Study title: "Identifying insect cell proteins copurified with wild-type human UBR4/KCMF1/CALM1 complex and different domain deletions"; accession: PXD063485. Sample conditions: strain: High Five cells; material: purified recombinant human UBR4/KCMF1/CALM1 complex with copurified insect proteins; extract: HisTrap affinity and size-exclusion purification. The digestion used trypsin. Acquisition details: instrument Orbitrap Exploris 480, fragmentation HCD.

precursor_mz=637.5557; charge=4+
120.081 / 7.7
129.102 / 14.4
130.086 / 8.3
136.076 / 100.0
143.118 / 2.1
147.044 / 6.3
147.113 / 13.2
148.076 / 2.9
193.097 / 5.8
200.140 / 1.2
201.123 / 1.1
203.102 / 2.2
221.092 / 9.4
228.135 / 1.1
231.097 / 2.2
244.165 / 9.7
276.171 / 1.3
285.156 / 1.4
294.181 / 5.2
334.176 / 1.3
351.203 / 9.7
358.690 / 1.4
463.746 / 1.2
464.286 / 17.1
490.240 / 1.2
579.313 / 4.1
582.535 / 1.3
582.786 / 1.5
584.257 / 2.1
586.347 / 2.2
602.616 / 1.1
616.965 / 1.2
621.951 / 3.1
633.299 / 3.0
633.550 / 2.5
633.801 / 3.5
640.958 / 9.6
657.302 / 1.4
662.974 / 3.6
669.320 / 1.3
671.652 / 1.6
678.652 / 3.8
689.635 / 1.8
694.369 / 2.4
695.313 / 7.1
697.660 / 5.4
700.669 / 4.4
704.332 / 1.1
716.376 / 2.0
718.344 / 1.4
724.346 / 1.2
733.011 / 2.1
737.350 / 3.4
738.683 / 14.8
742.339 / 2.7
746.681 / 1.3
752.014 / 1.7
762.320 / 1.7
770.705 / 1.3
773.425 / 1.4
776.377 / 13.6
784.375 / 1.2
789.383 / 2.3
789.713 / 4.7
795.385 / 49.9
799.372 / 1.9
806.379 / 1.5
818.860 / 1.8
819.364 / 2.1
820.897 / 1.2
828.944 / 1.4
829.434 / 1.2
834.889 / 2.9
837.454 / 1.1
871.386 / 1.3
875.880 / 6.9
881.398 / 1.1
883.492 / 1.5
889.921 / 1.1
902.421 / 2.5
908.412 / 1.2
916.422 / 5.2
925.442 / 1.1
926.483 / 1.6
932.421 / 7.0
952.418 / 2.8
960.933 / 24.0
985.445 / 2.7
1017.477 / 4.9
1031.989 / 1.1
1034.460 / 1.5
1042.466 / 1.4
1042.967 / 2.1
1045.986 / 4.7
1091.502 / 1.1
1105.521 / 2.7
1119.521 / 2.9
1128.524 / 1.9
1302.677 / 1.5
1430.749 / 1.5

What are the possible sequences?
YGLNIC(cam)RQC(cam)FREYAHDIGFK
Certainty: very high

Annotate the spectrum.
136.08 is imm Y | 795.39 is y19³⁺ | 464.29 is y4 | 738.68 is y17³⁺ | 129.10 is y1-H2O | 776.38 is y18³⁺ | 147.11 is y1 | 351.20 is y3 | 221.09 is b2 | 130.09 is y1-NH3 | 120.08 is imm F | 695.31 is b16³⁺ | 193.10 is a2 | 916.42 is b14²⁺ | 294.18 is y2 | 700.67 is y16³⁺ | 579.31 is y5 | 662.97 is y15³⁺ | 633.80 is p-NH3⁴⁺ 2nd isotope | 633.30 is p-NH3⁴⁺ | 985.45 is y15-NH3²⁺ | 633.55 is p-NH3⁴⁺ isotope | 1042.97 is b16²⁺ isotope | 733.01 is b17³⁺ | 716.38 is y6 | 799.37 is b12²⁺ | 752.01 is b18³⁺ | 582.79 is y18⁴⁺ isotope | 285.16 is internal GLN | 1042.47 is b16²⁺ | 358.69 is y6²⁺ | 334.18 is b3 | 276.17 is y2-H2O | 582.54 is y18⁴⁺ | 490.24 is b11³⁺ | 200.14 is internal LN-CO | 228.14 is internal LN